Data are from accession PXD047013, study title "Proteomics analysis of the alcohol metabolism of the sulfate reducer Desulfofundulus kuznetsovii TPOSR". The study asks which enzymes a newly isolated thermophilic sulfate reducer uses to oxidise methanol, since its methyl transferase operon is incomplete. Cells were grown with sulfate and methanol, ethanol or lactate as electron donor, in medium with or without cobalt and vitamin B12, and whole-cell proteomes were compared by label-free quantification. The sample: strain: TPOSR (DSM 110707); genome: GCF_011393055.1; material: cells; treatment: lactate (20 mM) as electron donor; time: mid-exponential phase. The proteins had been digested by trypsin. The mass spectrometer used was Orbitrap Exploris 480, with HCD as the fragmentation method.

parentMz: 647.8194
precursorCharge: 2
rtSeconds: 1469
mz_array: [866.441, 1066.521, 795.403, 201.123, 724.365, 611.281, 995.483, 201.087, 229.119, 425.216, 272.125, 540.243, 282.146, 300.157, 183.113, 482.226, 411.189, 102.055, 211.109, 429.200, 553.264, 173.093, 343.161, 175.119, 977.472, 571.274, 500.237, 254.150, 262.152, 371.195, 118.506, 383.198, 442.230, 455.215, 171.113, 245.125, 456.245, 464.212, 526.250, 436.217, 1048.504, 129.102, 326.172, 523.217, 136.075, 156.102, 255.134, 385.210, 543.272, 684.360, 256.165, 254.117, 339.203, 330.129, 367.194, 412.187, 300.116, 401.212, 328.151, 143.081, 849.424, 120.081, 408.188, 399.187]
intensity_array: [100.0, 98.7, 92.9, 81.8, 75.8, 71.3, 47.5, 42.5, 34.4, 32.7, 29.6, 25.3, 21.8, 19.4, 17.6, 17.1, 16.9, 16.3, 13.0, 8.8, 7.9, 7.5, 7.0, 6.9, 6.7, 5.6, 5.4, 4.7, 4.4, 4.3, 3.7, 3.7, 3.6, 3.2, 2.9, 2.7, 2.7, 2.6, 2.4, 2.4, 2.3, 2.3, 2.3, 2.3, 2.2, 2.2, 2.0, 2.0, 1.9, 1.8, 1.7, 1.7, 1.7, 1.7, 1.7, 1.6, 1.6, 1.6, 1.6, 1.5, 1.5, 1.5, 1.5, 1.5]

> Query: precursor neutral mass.
1293.624 Da, i.e. (m/z − 1.00728) × 2.

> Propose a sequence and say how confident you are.
1. EVAEAALADYSR: 99%

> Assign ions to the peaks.
102.055 a1, 136.075 immonium Y, 143.081 internal-AA, 171.113 internal-VA, 173.093 internal-AE-CO, 175.119 y1, 201.087 internal-AE, 201.123 a2, 211.109 b2-H2O, 229.119 b2, 245.125 y2-NH3, 254.117 internal-AEA-H2O, 256.165 internal-AAL, 262.152 y2, 272.125 internal-AEA, 282.146 b3-H2O, 300.157 b3, 343.161 internal-AEAA, 371.195 internal-VAEA, 385.210 internal-EAAL, 408.188 y3-NH3, 411.189 b4-H2O, 425.216 y3, 429.200 b4, 482.226 b5-H2O, 500.237 b5, 523.217 y4-NH3, 540.243 y4, 553.264 b6-H2O, 571.274 b6, 611.281 y5, 684.360 b7, 724.365 y6, 795.403 y7, 866.441 y8, 977.472 y9-H2O, 995.483 y9, 1048.504 y10-H2O, 1066.521 y10

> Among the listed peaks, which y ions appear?
y1, y2, y3, y4, y5, y6, y7, y8, y9 and y10.

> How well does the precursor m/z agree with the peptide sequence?
The calculated value is m/z 647.8173, and the resulting error is +3.2 ppm.